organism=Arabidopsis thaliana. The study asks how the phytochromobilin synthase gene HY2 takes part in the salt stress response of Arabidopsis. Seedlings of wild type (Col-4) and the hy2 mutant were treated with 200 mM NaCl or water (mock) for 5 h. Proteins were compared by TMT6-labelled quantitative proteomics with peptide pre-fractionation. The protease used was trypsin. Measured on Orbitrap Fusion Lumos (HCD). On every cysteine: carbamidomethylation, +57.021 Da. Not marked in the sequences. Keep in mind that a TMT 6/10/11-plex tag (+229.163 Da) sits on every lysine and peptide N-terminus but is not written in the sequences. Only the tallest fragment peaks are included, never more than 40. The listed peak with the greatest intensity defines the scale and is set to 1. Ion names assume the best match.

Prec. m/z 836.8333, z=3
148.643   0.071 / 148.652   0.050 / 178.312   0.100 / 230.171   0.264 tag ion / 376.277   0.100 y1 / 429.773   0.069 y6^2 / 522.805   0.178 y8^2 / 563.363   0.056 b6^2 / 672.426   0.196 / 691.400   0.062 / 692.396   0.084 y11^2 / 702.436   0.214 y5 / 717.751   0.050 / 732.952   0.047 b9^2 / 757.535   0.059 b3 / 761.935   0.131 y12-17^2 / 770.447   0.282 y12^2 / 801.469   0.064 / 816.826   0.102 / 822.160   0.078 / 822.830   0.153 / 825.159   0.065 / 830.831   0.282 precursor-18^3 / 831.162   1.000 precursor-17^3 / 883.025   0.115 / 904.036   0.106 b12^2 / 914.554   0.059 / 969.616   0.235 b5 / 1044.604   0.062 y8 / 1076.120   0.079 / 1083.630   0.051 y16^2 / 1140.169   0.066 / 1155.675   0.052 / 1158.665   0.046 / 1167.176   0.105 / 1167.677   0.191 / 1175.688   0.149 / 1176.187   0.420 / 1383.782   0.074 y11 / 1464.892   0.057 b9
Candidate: IGKPDRPLEGERPAGTK - confident, 99%
Mods: only the fixed ones | Formula: C102[13C]12H193N28[15N]3O31 | Precursor error: -0.5 ppm | Share of listed intensity explained: 60% | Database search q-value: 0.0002 | Species: Arabidopsis thaliana | Precursor neutral mass: 2507.478 Da